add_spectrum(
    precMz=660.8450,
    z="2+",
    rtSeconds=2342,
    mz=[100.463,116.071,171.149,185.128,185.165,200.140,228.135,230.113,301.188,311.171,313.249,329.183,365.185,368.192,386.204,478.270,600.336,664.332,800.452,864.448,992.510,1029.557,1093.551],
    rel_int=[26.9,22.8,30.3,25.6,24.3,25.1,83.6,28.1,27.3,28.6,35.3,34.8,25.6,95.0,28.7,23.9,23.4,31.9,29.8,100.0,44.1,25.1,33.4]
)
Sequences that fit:
#1 (carb)-AITGASLADIM(ox)AK	strong
PTMs: carbamylation on the N-terminus and oxidation on M11
Molecular formula: C55H97N15O20S
Protein match: Large ribosomal subunit protein eL24 (Rpl24, Q8BP67)
Location: 81-93
Species: Mus musculus
Residues the ladder does not order: A1-I2, S6-L7, A8-D9, M11-K13
Fragment assignments:
y3: 365.185
y4: 478.270
y6: 664.332
y8: 864.448
y10: 992.510
y11: 1093.551
b2: 228.135
b3: 329.183
b4: 386.204
y6-CH4SO: 600.336
y8-CH4SO: 800.452
y11-CH4SO: 1029.557
b3-H2O: 311.171
b4-H2O: 368.192
a2: 200.140
a3: 301.188
int LA: 185.128
int TGA: 230.113

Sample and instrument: Sample from Mus musculus. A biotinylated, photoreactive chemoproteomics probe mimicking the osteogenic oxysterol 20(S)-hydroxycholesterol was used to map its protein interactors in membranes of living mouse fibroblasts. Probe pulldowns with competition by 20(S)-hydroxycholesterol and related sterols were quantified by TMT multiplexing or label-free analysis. Sample conditions: strain: NIH3T3; material: cell lysate; extract: biotinylated 20(S)-hydroxycholesterol probe pulldown. Protease: trypsin. The experiment used HCD for fragmentation.